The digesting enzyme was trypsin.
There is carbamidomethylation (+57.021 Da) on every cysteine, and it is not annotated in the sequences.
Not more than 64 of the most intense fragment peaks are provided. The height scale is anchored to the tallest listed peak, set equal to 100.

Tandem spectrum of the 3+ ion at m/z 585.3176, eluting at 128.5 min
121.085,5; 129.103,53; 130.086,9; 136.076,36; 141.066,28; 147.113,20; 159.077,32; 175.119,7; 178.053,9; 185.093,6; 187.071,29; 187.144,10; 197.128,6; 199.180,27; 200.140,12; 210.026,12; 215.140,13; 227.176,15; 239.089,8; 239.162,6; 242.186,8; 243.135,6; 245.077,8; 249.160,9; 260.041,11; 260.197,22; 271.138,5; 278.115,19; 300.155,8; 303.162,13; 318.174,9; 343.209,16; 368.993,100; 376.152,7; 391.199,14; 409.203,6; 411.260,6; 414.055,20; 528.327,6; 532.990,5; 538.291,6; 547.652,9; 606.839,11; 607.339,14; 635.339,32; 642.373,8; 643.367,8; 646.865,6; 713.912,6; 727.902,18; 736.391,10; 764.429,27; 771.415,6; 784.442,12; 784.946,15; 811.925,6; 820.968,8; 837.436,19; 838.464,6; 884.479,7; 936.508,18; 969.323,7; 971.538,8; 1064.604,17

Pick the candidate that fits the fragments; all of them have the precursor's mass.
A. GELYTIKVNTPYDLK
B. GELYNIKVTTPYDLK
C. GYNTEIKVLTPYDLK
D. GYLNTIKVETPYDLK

GELYNIKVTTPYDLK, choice B. Matches among the b and y ions: 10 for A, 13 for B, 6 for C and 6 for D.

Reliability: 99%
Labelled peaks:
  147.11 y(1)
  260.20 y(2)
  538.29 y(4)
  635.34 y(5)
  318.17 y(5)^2
  736.39 y(6)
  837.44 y(7)
  936.51 y(8)
  1064.60 y(9)
  727.90 y(12)^2
  784.44 y(13)^2
  187.07 b(2)
  300.16 b(3)
  129.10 y(1)-H2O
  130.09 y(1)-NH3
  242.19 y(2)-H2O
  159.08 a(2)
  376.15 int. PYD
  391.20 int. LYN
  136.08 immonium Y
  784.95 y(13)^2 13C